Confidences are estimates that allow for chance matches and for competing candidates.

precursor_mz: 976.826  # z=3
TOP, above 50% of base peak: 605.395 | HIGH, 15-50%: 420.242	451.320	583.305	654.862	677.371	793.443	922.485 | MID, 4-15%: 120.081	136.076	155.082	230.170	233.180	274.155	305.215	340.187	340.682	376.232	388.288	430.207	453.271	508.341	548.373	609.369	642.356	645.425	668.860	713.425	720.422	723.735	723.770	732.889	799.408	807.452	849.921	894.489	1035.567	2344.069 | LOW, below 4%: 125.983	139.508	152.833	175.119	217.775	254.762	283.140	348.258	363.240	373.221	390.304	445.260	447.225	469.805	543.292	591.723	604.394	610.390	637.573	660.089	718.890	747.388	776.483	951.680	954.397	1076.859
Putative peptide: [+304.2071]-DYPLELFM[+15.9949]AQC[+57.0215]YGNVSDPGK[+304.2071] [90%]
Modifications: a TMTpro tag on the N-terminus, oxidation on M8, carbamidomethylation on C11 and a TMTpro tag on K20 | Monoisotopic mass: 2927.4331 Da | Matched intensity: 57% | Bonds covered: 10 of 19 | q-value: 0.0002 | Source protein: 2-oxoisovalerate dehydrogenase subunit alpha, mitochondrial (Bckdha, P11960) | Position in protein: 164-183 | Taxon: Rattus norvegicus | Neutral mass: 2927.456 Da | Residues whose order the peaks leave open: P3-L4, F7-V15
Explained peaks:
mz,ion
120.081,imm(F)
136.076,imm(Y)
155.082,PG internal
305.215,whole tag
340.187,PLE internal
420.242,b1
451.320,y1
453.271,PLEL internal
508.341,y2
583.305,b2
605.395,y3
720.422,y4
793.443,b4
807.452,y5
894.489,a5
922.485,b5
1035.567,b6

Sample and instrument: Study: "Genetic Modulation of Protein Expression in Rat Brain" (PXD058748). Taxonomy: Rattus norvegicus. Sample conditions: material: whole brain. The sample was digested using trypsin. The mass spectrometer used was Orbitrap Fusion, with HCD as the fragmentation method.